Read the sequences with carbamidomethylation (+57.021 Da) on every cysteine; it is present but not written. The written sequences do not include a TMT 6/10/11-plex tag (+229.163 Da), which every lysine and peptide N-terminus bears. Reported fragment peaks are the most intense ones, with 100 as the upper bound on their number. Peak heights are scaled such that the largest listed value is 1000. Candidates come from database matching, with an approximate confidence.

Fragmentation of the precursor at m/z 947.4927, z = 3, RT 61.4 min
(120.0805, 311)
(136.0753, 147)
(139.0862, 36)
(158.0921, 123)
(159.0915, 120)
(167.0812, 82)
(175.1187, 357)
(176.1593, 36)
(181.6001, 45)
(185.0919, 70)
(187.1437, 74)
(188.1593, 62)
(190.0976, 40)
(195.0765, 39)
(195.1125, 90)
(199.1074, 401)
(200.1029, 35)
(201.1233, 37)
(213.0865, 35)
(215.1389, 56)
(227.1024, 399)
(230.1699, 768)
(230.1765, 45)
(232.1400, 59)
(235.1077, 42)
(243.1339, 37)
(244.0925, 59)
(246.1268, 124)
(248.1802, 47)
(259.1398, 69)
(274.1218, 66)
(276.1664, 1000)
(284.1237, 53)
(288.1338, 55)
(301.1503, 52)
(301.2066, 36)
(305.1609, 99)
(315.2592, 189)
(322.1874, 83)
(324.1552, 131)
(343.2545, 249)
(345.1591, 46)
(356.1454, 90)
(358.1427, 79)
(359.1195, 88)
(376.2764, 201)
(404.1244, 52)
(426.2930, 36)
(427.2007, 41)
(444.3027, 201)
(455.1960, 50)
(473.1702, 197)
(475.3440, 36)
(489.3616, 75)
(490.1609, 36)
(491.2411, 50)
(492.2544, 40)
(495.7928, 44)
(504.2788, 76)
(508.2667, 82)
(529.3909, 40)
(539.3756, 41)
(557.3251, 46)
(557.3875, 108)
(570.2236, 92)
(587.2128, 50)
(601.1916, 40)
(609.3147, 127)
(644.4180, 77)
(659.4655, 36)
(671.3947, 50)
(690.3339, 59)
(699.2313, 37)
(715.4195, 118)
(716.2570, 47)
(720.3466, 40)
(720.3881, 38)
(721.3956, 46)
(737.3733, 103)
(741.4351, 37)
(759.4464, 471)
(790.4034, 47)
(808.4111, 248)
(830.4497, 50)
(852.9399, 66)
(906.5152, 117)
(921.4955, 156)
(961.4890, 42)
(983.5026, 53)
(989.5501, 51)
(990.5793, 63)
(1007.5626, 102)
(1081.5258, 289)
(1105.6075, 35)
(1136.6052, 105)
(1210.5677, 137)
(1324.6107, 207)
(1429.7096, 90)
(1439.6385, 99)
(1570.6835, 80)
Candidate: ITLSDFTEPEELMDKELDTR (confidence 0.99)
PTMs: only the fixed ones
Formula: C118[13C]8H204N26[15N]2O43S
Calculated monoisotopic mass: 2839.4567 Da
Share of listed intensity explained: 44%
Bonds covered: 13 of 19
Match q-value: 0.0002
Observed mass: 2839.456 Da
Peak annotations:
ion	m/z
immonium F	120.0805
y1-NH3+	158.0921
y1+	175.1187
cleaved tag	230.1699
y2-NH3+	259.1398
y2+	276.1664
a1+	315.2592
b1+	343.2545
int. EPE	356.1454
b2-H2O+	426.2930
b2+	444.3027
y6++	495.7928
y4+	504.2788
a3+	529.3909
b3-H2O+	539.3756
b3+	557.3875
b4+	644.4180
int. DKEL	715.4195
b5-H2O+	741.4351
b5+	759.4464
y12++	852.9399
b6+	906.5152
b7-H2O+	989.5501
y6+	990.5793
b7+	1007.5626
y7+	1105.6075
b8+	1136.6052

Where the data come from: The specimen is from Rattus norvegicus. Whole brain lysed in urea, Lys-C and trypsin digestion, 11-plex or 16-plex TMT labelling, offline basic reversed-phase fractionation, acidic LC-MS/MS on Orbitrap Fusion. Experimental condition: material: whole brain. The digest was prepared with trypsin. Run on Orbitrap Fusion, fragmented with HCD.